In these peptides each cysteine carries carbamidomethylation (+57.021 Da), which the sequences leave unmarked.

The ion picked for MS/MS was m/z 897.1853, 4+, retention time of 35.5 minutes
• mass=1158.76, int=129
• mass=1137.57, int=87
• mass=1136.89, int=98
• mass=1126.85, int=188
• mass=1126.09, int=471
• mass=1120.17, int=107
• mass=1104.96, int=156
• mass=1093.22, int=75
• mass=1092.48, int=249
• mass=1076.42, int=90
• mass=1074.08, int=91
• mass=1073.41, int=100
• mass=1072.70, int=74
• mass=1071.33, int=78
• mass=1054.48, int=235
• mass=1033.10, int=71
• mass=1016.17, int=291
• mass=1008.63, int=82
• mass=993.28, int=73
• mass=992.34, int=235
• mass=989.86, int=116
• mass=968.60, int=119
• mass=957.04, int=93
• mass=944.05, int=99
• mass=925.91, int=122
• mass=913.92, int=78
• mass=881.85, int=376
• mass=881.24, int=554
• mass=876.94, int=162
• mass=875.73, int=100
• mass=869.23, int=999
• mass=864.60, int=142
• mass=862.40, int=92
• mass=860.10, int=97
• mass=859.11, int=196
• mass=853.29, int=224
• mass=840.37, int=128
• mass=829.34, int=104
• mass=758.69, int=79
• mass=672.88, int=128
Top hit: LPTNDAAECEVIKEEVAGLSDHMNVEVM[Oxidation]EIVK
Est. probability: 55%
Alternative assignments: LPTNDAAECEVIKEEVAGLSDHM[Oxidation]NVEVMEIVK 40%
Protein match: Electron transfer flavoprotein subunit alpha (B2M23_01170, A0A0U3GD27) | Location: 172-203
Fragment annotation, taking the likeliest candidate: 672.88 y_18+++ or y_11++, 758.69 y_20+++, 829.34 y_22+++, 859.11 y_15++, 944.05 y_17++, 1008.63 y_18++, 1073.41 y_19++ or a_10+, 1076.42 y_9+, 1126.09 y_30+++

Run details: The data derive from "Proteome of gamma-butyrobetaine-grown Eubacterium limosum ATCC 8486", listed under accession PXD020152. The sample was prepared from Eubacterium limosum. Recorded for this sample: strain: ATCC 8486; genome: CP019962.1; material: cells; treatment: gamma-butyrobetaine as growth substrate; dose: 50 mM; medium: defined anaerobic low salt medium. Proteolysis: trypsin. Instrument = Orbitrap Fusion. Fragment masses are of low resolution, good to about 0.5 m/z.